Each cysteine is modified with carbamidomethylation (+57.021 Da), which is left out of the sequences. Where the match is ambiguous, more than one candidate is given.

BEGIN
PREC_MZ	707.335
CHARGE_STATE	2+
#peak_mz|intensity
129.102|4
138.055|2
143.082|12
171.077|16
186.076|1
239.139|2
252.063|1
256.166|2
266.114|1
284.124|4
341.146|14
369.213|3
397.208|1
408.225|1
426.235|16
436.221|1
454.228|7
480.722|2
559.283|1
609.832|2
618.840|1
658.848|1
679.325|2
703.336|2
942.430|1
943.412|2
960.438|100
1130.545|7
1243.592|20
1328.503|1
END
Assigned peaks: 559.28 is y(5), 703.34 is y(7) +SG, 960.44 is y(10) +P(ox)GS, 480.72 is y(10)²⁺, 1130.55 is y(12) +GI, 1243.59 is y(13) +P(ox), 171.08 is b(2) +GP(ox), 284.12 is b(3) +P(ox), 341.15 is b(4) +G, 454.23 is b(5) +I, 942.43 is y(10)-H2O, 943.41 is y(10)-NH3, 266.11 is b(3)-H2O, 436.22 is b(5)-H2O, 143.08 is a(2), 426.24 is a(5), 397.21 is internal P(ox)P(ox)GI
Candidate: GP(ox)P(ox)GIP(ox)GSSGP(ox)P(ox)GTR [weak]

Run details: Species of origin: Exaiptasia diaphana. Sample conditions: material: whole anemones; extract: TiO2 phosphopeptide enrichment after high pH fractionation. The digesting enzyme was trypsin. Where isotope peaks gave a fragment's charge, it was converted to its singly charged m/z.